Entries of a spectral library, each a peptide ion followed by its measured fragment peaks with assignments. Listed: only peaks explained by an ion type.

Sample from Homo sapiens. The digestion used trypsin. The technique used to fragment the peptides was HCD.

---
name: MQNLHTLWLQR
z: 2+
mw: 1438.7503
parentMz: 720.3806
mz: [110.072,175.119,232.112,239.115,243.080,243.109,251.151,260.107,286.152,303.178,356.193,357.123,365.194,374.150,399.236,416.263,459.239,468.266,477.271,487.234,524.808,533.812,581.831,582.324,585.317,590.834,596.299,602.343,624.293,645.860,646.354,654.864,711.378,711.876,715.426,725.340,798.469,816.474,820.412,838.423,935.524,953.533,1024.501,1066.617,1180.661,1265.656,1308.708]
i: [0.08,0.20,0.03,0.04,0.10,0.06,0.03,0.54,0.05,0.13,0.05,0.05,0.03,0.58,0.03,0.19,0.12,0.13,0.15,0.15,0.04,0.03,0.05,0.05,0.03,0.21,0.14,0.36,0.16,0.10,0.16,0.07,0.28,0.37,0.33,0.11,0.03,0.83,0.06,0.07,0.12,1.00,0.06,0.24,0.43,0.04,0.03]
ion: ["immonium H","y1+","a2+","internal HT","b2-NH3+","internal QN","internal LH","b2+","y2-NH3+","y2+","internal QNL","b3-NH3+","internal NLH","b3+","y3-NH3+","y3+","a4+","y7-H2O++","y7++","b4+","y8-H2O++","y8++","y9-H2O++","y9-NH3++","y4-NH3+","y9++","a5+","y4+","b5+","y10-H2O++","y10-NH3++","y10++","precursor-H2O++","precursor-NH3++","y5+","b6+","y6-H2O+","y6+","b7-H2O+","b7+","y7-H2O+","y7+","b8+","y8+","y9+","b10+","y10+"]
Est. probability: 0.99

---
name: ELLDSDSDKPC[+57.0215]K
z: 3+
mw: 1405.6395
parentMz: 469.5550
mz: [102.055,129.102,130.086,133.043,147.113,175.071,185.056,201.123,203.066,215.139,225.123,229.118,243.133,307.143,367.679,404.196,425.193,459.699,517.216,526.221,532.294,582.763,647.314,734.348,849.372,936.407]
i: [0.27,0.85,0.51,0.20,0.73,0.30,0.13,0.22,0.27,0.66,0.16,0.24,0.13,0.10,0.23,0.51,0.17,0.12,0.25,1.00,0.19,0.30,0.15,0.30,0.18,0.15]
ion: ["a1+","y1-H2O+","y1-NH3+","immonium C(cam)","y1+","internal DS-CO","internal DS-H2O","internal LD-CO","internal DS","a2+","b2-H2O+","internal LD","b2+","y2+","y6++","y3+","y7++","y8-H2O++","y9-H2O++","y9++","y4+","y10++","y5+","y6+","y7+","y8+"]
Est. probability: 0.99

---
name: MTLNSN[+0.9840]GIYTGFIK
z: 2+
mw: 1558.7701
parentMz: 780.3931
mz: [120.081,129.102,130.086,136.076,147.113,187.144,197.128,200.139,202.082,205.100,215.085,215.139,228.134,233.095,233.164,260.197,261.159,328.169,464.288,565.333,728.398,841.480,898.503,1013.529,1082.560,1100.563,1196.604,1197.579,1214.606,1327.688]
i: [0.30,0.39,0.17,0.18,0.41,0.37,0.16,0.19,0.15,0.52,0.95,0.35,0.31,0.70,0.13,0.28,0.15,0.60,0.39,0.39,0.81,0.17,0.64,1.00,0.14,0.95,0.13,0.27,0.93,0.23]
ion: ["immonium F","y1-H2O+","y1-NH3+","immonium Y","y1+","internal TL-CO","internal TL-H2O","internal LN-CO","internal NS","a2+","b2-H2O+","internal TL","internal LN","b2+","internal FI-CO","y2+","internal FI","b3-H2O+","y4+","y5+","y6+","y7+","y8+","y9+","y10-H2O+","y10+","y11-H2O+","y11-NH3+","y11+","y12+"]
Est. probability: 0.99